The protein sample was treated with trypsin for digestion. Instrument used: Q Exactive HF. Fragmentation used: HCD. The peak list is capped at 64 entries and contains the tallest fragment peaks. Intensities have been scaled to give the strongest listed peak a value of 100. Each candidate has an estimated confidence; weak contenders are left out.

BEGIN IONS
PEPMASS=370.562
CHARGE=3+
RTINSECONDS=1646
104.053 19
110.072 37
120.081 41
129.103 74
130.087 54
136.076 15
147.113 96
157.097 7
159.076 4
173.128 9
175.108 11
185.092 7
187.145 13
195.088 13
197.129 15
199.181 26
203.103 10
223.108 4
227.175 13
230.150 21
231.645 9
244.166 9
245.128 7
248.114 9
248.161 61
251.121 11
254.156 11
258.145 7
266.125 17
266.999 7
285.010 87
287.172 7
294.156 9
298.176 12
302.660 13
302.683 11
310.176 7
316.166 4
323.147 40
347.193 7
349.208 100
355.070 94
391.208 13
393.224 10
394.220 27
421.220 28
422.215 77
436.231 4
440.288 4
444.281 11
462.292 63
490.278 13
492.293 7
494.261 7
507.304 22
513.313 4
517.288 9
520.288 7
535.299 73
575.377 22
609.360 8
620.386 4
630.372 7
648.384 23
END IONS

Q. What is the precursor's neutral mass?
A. Neutral mass: 1108.664 Da; formula: (m/z − 1.00728) × 3.

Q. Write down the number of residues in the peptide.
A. The peptide is 11 residues long.

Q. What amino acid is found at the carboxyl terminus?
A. K (lysine).

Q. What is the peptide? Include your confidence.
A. GAHGVILITTK
Assignment confidence: 0.99

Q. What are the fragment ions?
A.
- Imm-H, 110.07
- y1-H2O, 129.10
- y1-NH3, 130.09
- y1, 147.11
- GV internal, 157.10
- y3(2+), 175.11
- TT-H2O internal, 185.09
- HG internal, 195.09
- IL-CO internal, 199.18
- TT internal, 203.10
- IL internal, 227.18
- y2-H2O, 230.15
- b3-H2O, 248.11
- y2, 248.16
- b3, 266.13
- HGV internal, 294.16
- b4, 323.15
- y3, 349.21
- a5, 394.22
- b5, 422.22
- y4-H2O, 444.28
- y4, 462.29
- a6, 507.30
- b6-H2O, 517.29
- b6, 535.30
- y5, 575.38
- a7, 620.39
- b7-H2O, 630.37
- b7, 648.38

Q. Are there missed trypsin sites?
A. There are none.